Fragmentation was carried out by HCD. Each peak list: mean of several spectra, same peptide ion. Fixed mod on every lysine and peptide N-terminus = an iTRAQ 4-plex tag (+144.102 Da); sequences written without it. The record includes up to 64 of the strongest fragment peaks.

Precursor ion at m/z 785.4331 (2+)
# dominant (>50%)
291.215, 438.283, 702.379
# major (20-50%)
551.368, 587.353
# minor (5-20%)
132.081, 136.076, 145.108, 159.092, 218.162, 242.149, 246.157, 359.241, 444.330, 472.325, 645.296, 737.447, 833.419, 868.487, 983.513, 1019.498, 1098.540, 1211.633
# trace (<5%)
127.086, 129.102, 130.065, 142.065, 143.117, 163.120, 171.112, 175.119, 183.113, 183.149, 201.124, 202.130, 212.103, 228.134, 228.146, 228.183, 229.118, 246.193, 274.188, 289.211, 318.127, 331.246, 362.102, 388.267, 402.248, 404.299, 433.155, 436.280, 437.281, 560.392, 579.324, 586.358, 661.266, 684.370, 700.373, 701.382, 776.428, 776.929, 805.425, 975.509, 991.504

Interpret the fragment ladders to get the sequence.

In neutral form, the 2+ precursor at m/z 785.4331 has a mass of 1568.852 Da.

With water plus a proton (19.018) as the starting point, the y ladder from the C-terminus reads:
y1 291.215: +272.197 = K(+144.10)
y2 438.283: +147.068 = F
y3 551.368: +113.085 = L/I
y4 737.447: +186.079 = W
y5 868.487: +131.040 = M
y6 983.513: +115.026 = D
y7 1098.540: +115.027 = D
y8 1211.633: +113.093 = L/I
Delta mass, final y ion to intact peptide (MH+): 358.23 = maybe L/I + T, after taking off the terminal +144.10; order not shown

Reading the b ions from the N-terminus, with a proton (1.007) as the start:
b1 246.157: +245.150 = T with the terminal +144.10
b2 359.241: +113.084 = L/I
b3 472.325: +113.084 = L/I
b4 587.353: +115.028 = D
b5 702.379: +115.026 = D
b6 833.419: +131.040 = M
b7 1019.498: +186.079 = W
Remaining mass between the last b ion and MH+ - H2O: 532.35 = residues left unassigned

The matched peptide is TLLDDMWIFK, calculated mass 1568.852 Da. The ladders do not distinguish L from I.

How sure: 99%
Peaks accounted for: whole tag at 145.108, imm W at 159.092, int(LD-CO) at 201.124, a1 at 218.162, int(LD) at 229.118, b1 at 246.157, y1-NH3 at 274.188, y1 at 291.215, int(MW) at 318.127, a2 at 331.246, b2 at 359.241, int(DDM) at 362.102, int(DMW) at 433.155, y2 at 438.283, a3 at 444.330, b3 at 472.325, y3 at 551.368, b4 at 587.353, b5-H2O at 684.370, b5 at 702.379, y4 at 737.447, p-H2O++ at 776.428, p-H2O++ isotope at 776.929, a6 at 805.425, b6 at 833.419, y5 at 868.487, y6 at 983.513, a7 at 991.504, b7 at 1019.498, y7 at 1098.540, y8 at 1211.633